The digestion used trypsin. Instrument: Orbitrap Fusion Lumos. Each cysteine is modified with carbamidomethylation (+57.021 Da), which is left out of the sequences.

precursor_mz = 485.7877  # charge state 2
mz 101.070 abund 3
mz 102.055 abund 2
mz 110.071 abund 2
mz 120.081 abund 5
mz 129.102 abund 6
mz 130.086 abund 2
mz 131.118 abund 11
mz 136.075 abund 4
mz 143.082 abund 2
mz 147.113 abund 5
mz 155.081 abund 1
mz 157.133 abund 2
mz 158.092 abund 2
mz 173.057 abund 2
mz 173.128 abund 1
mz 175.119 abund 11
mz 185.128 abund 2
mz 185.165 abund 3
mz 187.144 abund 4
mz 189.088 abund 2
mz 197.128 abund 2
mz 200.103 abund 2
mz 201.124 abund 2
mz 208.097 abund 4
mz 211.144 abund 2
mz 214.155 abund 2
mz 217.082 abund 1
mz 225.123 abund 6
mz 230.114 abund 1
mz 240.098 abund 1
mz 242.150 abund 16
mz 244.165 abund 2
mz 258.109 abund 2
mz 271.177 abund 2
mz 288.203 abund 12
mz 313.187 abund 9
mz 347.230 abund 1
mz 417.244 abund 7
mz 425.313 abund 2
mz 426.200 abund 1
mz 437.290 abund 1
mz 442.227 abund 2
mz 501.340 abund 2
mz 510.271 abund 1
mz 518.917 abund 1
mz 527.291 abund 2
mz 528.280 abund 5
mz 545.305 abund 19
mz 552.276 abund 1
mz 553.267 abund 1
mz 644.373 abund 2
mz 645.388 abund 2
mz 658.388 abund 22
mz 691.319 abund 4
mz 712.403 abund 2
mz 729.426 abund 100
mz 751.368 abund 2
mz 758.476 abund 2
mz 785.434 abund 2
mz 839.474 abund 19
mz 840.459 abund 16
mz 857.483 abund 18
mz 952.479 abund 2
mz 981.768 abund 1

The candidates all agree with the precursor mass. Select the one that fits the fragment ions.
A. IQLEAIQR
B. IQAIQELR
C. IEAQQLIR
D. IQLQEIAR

IQAIQELR, listed as B.

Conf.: high, 99%
Assignments:
| m/z | ion |
|---|---|
| 175.12 | y1 |
| 288.20 | y2 |
| 417.24 | y3 |
| 545.31 | y4 |
| 658.39 | y5 |
| 729.43 | y6 |
| 857.48 | y7 |
| 242.15 | b2 |
| 313.19 | b3 |
| 158.09 | y1-17 |
| 271.18 | y2-17 |
| 527.29 | y4-18 |
| 528.28 | y4-17 |
| 712.40 | y6-17 |
| 839.47 | y7-18 |
| 840.46 | y7-17 |
| 225.12 | b2-17 |
| 214.16 | a2 |
| 157.13 | int AI-28 |
| 185.13 | int AI |
| 200.10 | int QA |
| 230.11 | int QE-28 |
| 240.10 | int QE-18 |
| 258.11 | int QE |
| 442.23 | int AIQE |
| 101.07 | Imm-Q |
| 102.06 | Imm-E |